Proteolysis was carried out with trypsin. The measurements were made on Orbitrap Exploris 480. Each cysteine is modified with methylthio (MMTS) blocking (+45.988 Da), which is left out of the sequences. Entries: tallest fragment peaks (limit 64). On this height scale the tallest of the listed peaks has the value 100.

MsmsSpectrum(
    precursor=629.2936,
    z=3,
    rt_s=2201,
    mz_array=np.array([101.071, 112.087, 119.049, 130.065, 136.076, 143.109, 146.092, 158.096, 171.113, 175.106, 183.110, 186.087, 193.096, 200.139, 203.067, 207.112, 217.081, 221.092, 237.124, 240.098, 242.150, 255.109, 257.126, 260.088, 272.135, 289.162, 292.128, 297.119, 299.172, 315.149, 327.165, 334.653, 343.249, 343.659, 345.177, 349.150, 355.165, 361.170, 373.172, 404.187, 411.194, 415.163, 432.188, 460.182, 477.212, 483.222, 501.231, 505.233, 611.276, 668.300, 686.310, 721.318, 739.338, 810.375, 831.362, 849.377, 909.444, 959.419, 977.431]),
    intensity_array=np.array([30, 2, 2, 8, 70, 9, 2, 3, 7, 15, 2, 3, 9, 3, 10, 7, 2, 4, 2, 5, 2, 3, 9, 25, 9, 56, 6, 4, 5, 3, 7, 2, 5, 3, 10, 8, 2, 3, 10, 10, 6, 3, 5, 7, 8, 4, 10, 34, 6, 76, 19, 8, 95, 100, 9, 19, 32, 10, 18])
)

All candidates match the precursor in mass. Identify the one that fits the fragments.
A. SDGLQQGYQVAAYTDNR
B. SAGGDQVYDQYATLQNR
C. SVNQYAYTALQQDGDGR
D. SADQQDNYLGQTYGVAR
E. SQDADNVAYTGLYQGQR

Answer: A
b and y ions matched: 15 for A, 1 for B, 1 for C, 0 for D and 0 for E.

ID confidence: high
Peak identities: y7 810.375; y6 739.338; y5 668.300; immonium Y 136.076; y2 289.162; y4 505.233; y8 909.444; immonium Q 101.071; b3 260.088; b7 686.310; b8 849.377; b9 977.431; y3 404.187; b9-H2O 959.419; b4 373.172; a4 345.177; b5 501.231; b2 203.067; internal QQ 257.126; b8-H2O 831.362; internal GY-CO 193.096; y2-NH3 272.135; internal QGY 349.150; internal QQGY 477.212; internal GL 171.113; internal YQ 292.128; b6-H2O 611.276; internal GLQ 299.172; b5-H2O 483.222; internal GY 221.092; internal QG 186.087; y6-H2O^2 361.170; internal LQ 242.150; internal TD 217.081; immonium R-NH3 112.087; y5^2 334.653; b4-H2O 355.165